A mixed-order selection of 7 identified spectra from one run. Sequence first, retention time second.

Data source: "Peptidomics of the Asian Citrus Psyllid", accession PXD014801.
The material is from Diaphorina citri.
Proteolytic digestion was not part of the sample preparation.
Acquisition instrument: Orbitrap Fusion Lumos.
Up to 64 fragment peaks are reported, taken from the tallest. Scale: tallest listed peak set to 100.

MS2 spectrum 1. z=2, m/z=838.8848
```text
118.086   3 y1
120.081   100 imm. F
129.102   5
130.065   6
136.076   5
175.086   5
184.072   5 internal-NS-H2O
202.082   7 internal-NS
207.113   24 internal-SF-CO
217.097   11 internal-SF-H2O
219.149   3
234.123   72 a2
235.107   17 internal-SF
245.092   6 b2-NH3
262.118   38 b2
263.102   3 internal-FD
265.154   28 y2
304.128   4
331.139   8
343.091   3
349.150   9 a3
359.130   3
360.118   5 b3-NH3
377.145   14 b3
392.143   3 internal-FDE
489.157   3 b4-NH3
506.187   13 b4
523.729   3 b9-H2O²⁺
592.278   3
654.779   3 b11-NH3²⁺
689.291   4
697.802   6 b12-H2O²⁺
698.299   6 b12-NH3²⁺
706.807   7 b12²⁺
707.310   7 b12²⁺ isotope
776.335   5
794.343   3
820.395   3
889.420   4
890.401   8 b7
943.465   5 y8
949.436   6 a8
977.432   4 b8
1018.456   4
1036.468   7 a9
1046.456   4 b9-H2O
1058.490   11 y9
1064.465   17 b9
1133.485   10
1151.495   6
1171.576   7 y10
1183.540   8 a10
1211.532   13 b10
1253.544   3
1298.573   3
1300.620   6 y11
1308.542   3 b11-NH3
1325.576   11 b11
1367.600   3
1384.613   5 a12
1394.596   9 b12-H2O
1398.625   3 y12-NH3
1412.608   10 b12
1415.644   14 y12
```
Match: NFDEIDRSSFNSFV, probability 0.99
RT: 41.1 min

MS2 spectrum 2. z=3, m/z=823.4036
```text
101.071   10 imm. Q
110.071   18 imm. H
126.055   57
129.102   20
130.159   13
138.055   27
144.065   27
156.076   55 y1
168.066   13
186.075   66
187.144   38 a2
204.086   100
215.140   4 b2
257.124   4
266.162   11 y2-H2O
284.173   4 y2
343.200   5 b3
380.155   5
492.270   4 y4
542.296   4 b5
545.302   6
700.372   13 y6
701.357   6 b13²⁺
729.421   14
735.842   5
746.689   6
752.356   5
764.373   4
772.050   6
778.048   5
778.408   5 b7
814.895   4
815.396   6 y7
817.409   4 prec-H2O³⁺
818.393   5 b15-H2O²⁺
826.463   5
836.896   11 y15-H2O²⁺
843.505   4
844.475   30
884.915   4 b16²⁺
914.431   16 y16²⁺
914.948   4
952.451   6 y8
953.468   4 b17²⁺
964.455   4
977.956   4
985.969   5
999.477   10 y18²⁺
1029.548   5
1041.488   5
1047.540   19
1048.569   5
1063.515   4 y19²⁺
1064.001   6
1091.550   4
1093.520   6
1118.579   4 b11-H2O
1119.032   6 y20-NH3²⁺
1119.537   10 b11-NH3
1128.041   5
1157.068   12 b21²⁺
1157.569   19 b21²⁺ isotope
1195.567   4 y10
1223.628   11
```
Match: TLQQAVHEATGHKDHDHAAHKH, probability 0.99
RT: 18.3 min

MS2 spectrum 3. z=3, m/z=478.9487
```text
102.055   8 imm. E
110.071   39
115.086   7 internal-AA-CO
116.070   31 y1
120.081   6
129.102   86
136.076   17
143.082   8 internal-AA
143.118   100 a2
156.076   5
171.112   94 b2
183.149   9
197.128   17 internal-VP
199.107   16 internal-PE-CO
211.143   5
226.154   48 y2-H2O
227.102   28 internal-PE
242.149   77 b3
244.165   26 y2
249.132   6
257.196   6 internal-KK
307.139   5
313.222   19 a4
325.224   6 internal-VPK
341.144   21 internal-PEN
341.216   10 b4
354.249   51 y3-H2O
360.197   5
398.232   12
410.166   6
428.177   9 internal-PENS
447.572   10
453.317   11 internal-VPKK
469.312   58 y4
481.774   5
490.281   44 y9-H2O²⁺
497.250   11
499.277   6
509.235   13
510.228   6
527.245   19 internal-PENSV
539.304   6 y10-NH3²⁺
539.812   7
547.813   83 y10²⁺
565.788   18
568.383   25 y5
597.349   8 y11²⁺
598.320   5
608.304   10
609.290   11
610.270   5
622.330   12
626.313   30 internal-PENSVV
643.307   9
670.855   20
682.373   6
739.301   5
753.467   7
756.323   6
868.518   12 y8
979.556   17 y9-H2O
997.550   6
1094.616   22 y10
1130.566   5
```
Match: VAAVPENSVVPKKP, probability 0.99
RT: 26.4 min

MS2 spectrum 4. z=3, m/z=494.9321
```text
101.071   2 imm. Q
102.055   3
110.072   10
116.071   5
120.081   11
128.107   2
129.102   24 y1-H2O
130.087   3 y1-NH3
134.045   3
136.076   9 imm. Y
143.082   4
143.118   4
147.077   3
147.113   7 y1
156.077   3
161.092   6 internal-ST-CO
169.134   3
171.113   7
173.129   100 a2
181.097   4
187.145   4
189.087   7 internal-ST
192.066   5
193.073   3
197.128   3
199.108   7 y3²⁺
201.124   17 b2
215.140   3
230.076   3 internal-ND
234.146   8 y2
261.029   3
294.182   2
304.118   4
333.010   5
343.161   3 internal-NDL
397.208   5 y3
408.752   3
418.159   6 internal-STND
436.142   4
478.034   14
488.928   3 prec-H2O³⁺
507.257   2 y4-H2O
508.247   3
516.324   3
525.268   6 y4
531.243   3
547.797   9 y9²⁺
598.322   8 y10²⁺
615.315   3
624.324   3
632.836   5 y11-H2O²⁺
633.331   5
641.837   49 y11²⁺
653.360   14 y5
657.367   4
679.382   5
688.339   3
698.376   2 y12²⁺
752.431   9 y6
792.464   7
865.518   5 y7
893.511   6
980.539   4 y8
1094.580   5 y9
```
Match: SLSTNDLVKQYSK, probability 0.99
RT: 29.3 min

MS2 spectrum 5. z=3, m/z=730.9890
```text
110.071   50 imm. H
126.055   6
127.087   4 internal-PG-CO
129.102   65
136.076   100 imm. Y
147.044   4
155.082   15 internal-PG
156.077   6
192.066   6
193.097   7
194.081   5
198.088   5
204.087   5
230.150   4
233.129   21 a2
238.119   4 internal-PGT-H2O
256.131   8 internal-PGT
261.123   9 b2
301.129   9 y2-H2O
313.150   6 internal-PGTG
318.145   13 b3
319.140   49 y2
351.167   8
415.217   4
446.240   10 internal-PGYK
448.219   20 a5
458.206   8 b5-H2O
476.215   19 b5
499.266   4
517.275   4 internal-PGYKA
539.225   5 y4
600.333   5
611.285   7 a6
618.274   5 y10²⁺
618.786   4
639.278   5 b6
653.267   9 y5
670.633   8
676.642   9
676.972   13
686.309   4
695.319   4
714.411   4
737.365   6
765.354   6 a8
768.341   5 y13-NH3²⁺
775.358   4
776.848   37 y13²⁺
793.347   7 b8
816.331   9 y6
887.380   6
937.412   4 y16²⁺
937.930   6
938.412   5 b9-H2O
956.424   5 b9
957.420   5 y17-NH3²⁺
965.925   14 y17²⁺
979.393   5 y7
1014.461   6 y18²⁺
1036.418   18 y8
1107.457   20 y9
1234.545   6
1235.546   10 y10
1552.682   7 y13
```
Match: YPGTGYPGYKAGYYNGYHY, probability 0.99
RT: 30.2 min

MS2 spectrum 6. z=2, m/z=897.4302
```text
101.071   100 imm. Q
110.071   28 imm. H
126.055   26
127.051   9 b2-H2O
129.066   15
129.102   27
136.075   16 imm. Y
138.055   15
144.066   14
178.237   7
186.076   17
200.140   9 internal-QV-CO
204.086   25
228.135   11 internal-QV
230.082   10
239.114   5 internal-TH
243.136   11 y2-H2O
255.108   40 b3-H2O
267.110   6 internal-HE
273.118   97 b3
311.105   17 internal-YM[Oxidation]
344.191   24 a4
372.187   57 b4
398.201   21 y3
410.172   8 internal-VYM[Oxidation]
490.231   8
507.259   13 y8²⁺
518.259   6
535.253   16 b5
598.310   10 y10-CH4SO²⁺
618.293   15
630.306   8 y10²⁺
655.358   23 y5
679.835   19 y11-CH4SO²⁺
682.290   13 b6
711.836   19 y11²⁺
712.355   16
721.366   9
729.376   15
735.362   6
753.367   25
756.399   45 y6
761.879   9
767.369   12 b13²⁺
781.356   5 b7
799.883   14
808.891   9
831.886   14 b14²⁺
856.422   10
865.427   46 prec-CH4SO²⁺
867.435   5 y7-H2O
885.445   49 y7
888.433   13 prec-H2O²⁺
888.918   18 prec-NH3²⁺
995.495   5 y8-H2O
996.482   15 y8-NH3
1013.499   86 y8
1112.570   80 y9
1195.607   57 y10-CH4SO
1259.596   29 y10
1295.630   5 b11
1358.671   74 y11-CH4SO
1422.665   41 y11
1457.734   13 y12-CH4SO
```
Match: GSQVYM[Oxidation]VQETRTHEI, probability 0.99
RT: 26.0 min

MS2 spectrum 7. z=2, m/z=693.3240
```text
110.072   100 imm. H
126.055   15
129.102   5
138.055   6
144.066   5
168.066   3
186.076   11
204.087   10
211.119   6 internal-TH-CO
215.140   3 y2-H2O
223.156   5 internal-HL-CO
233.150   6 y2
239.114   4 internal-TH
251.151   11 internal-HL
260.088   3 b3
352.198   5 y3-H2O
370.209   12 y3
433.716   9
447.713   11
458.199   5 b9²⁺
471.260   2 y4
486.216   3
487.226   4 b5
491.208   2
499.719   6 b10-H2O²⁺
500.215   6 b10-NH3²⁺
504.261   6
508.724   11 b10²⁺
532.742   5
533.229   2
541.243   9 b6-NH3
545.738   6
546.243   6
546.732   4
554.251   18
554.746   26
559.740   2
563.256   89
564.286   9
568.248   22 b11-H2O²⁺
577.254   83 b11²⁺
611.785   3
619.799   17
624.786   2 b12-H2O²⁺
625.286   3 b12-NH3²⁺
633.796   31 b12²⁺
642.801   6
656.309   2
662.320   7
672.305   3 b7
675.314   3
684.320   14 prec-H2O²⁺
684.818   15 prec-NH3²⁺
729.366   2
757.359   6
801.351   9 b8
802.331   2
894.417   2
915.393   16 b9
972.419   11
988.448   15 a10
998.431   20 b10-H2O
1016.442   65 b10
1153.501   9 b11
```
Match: SGDARANENTHLT, probability 0.99
RT: 14.4 min